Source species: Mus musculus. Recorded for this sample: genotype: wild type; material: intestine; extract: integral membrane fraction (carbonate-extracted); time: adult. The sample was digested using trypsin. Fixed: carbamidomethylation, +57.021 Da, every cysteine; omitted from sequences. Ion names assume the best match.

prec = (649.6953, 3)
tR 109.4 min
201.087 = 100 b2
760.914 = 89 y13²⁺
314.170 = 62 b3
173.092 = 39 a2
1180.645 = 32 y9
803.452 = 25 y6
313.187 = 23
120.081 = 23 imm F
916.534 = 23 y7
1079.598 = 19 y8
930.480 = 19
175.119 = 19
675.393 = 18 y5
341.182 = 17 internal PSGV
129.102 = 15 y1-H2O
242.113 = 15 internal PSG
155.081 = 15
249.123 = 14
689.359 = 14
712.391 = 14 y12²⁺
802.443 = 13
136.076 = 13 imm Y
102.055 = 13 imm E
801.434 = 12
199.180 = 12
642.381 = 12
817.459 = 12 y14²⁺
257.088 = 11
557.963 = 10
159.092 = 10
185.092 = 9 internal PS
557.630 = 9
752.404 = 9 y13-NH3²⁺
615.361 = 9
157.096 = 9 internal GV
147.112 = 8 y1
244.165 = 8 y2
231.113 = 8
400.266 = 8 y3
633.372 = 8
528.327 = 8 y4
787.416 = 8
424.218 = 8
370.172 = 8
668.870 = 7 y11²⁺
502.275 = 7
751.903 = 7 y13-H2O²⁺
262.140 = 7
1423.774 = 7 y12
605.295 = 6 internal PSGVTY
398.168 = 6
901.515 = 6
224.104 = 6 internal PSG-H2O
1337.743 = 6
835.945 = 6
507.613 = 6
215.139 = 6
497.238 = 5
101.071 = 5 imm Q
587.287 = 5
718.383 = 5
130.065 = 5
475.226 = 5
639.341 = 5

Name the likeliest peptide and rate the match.
AELLPSGVTYLQFQRPK
Match confidence: confident

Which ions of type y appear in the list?
y1, y2, y3, y4, y5, y6, y7, y8, y9, y11, y12, y13 and y14.

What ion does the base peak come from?
The ion at m/z 201.087 is b2, corresponding to the first 2 residues (AE), charge 1+.